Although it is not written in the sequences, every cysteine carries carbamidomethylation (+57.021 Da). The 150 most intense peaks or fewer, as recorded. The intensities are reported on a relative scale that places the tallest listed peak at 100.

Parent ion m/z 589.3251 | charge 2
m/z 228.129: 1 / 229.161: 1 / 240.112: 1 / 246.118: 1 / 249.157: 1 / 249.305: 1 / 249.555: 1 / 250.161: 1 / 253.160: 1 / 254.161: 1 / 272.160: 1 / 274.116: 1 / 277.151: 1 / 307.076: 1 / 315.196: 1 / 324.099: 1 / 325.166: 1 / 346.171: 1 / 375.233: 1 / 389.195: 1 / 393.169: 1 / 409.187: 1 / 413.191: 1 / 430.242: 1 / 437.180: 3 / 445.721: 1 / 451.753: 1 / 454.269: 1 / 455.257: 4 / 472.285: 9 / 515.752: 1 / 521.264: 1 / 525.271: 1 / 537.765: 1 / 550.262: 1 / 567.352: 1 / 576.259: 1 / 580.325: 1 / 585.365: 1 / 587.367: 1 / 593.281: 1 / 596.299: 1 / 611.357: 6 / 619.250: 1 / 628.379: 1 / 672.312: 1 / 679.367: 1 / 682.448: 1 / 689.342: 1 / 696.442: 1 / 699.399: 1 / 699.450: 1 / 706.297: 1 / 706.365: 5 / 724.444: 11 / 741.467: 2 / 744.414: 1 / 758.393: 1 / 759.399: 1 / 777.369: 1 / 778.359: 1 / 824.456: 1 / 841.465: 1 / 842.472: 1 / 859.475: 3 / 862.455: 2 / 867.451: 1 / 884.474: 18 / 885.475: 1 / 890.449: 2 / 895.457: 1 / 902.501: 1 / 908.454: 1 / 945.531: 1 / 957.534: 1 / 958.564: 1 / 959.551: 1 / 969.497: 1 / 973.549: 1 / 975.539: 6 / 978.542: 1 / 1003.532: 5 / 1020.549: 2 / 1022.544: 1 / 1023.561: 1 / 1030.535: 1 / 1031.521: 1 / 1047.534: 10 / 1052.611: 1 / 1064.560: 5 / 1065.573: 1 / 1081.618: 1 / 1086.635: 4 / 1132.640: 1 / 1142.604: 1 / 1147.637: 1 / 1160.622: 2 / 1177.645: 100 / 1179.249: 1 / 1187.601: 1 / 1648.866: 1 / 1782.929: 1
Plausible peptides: {"LYCLRPSLR": 0.99}
PTMs: only the fixed ones; Elemental formula: C52H88N16O13S; Calculated monoisotopic mass: 1176.6437 Da; Intensity explained: 80%; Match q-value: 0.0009; Order taken from the database: none
Ions assigned:
- y3, 375.233
- y4, 472.285
- y5, 628.379
- y6, 741.467
- y8, 1064.560
- b2, 277.151
- b3, 437.180
- b4, 550.262
- b5, 706.365
- b7, 890.449
- b8, 1003.532
- y4-NH3, 455.257
- y4-NH3++, 228.129
- y5-NH3, 611.357
- y6-NH3, 724.444
- y7-NH3, 884.474
- y8-NH3, 1047.534
- b5-NH3, 689.342
- a2, 249.157
- a3, 409.187
- a7, 862.455
- a8, 975.539
- p-H2O++, 580.325
- p, 1177.645
- internal YCLR, 593.281
- a2 isotope, 250.161
- y7-NH3 isotope, 885.475

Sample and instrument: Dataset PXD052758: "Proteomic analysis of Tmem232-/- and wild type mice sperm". The biological source of the sample is Mus musculus. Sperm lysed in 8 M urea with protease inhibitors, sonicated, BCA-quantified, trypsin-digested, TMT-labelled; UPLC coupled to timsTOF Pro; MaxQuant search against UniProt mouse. Sample conditions: material: sperm from caudal epididymis; time: 8 weeks old; multiplexed genotypes: Tmem232 knockout and wild type. The protein sample was treated with trypsin for digestion. Measurements were performed with timsTOF Pro as the instrument. Fragment m/z values are singly charged equivalents where a charge could be assigned, and as recorded otherwise.